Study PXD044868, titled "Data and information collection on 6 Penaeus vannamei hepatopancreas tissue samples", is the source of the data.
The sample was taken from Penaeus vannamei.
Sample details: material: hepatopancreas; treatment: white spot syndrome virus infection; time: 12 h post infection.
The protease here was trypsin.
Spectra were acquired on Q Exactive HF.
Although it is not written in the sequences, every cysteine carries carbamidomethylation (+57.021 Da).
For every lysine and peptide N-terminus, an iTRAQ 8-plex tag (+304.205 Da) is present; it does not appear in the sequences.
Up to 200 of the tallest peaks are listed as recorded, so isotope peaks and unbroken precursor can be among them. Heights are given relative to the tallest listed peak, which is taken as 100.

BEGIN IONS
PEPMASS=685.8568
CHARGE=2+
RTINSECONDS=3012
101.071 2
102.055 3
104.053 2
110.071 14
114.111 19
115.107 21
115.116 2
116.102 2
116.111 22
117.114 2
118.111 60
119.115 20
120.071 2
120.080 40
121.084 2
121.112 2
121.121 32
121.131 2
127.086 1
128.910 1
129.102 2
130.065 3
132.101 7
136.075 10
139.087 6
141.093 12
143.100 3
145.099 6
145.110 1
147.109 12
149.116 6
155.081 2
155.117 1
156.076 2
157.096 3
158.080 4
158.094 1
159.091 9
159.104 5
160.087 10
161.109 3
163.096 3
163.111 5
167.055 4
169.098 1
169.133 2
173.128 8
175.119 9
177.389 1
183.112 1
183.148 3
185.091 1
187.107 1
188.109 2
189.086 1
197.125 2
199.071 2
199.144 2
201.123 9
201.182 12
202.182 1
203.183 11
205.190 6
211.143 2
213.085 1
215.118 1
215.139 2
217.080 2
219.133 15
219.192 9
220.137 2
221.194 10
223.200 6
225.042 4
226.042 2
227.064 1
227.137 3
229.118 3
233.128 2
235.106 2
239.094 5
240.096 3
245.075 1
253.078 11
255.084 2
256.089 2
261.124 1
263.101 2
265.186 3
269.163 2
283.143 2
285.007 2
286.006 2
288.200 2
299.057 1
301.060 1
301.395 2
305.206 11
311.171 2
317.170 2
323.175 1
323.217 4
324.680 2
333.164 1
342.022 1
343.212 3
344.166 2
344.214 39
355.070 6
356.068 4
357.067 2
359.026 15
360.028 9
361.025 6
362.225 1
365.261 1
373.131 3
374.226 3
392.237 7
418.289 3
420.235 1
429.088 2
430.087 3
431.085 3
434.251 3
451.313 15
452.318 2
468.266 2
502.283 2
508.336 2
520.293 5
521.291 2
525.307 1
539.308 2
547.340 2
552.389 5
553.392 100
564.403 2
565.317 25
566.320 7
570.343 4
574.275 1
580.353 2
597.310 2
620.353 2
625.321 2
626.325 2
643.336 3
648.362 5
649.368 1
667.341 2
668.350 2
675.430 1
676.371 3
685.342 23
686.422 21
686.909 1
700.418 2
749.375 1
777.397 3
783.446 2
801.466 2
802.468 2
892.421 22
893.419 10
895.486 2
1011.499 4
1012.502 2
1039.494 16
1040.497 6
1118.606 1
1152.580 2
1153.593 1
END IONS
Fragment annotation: 101.07 -> imm Q, 102.06 -> imm E, 114.11 -> tag reporter, 115.11 -> tag reporter, 115.12 -> tag reporter, 116.10 -> tag reporter, 116.11 -> tag reporter, 117.11 -> tag reporter, 118.11 -> tag reporter, 119.12 -> tag reporter, 121.11 -> tag reporter, 121.12 -> tag reporter, 132.10 -> y1, 201.12 -> y2-H2O, 219.13 -> y2, 220.14 -> y2 isotope, 392.24 -> b1, 502.28 -> b2-H2O, 520.29 -> b2, 620.35 -> a3, 648.36 -> b3, 649.37 -> b3 isotope, 777.40 -> b4, 892.42 -> b5, 893.42 -> b5 isotope, 1011.50 -> a6, 1012.50 -> a6 isotope, 1039.49 -> b6, 1040.50 -> b6 isotope, 1152.58 -> b7, 1153.59 -> b7 isotope
Suggested sequence: SQQEDFLSL
Chance of being right: 90%
Calculated monoisotopic mass: 1369.7032 Da; Share of listed intensity explained: 30%; Bond coverage: 8 of 8; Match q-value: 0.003; Protein match: Xaa-Pro aminopeptidase 2 (C7M84_012074, A0A423UA16); Position in protein: 302-310; Protein's organism: Penaeus vannamei; Specificity: one end was not made by the enzyme; Order not shown by the fragments: none